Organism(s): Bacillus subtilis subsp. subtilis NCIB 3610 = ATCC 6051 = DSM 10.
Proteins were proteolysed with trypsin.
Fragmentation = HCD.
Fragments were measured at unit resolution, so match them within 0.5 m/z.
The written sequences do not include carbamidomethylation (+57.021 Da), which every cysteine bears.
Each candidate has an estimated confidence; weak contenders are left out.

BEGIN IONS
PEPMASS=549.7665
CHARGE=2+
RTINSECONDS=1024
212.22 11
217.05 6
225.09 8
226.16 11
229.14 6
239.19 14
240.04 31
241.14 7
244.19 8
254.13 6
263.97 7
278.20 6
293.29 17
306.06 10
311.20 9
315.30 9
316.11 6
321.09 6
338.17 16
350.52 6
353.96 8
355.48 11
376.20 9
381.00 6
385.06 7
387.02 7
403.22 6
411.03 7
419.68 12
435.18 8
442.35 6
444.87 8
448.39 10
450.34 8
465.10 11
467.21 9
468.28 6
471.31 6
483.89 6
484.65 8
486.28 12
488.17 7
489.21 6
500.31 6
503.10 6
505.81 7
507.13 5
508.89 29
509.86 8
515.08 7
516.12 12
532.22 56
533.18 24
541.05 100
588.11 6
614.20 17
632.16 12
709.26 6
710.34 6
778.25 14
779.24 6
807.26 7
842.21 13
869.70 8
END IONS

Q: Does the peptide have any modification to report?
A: Yes, the peptide bears oxidation on M5.

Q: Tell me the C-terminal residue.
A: R = arginine.

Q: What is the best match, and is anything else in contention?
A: QKDIM[+15.9949]EYR (98%)

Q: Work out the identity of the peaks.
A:
541.05 → parent-H2O++
240.04 → b2-NH3
614.20 → y4
338.17 → y2
239.19 → b2-H2O
842.21 → y6
632.16 → b5
467.21 → y3
321.09 → y2-NH3
709.26 → y5-H2O
229.14 → a2

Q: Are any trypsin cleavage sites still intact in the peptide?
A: Number missed: 1, directly after K2.

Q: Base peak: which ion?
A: The ion parent-H2O++ accounts for m/z 541.05: the whole peptide after loss of water.

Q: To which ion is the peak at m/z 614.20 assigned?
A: m/z 614.20 is labelled y4, which refers to the last 4 residues (MEYR), charge 1+.

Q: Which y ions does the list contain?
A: y2, y3, y4 and y6.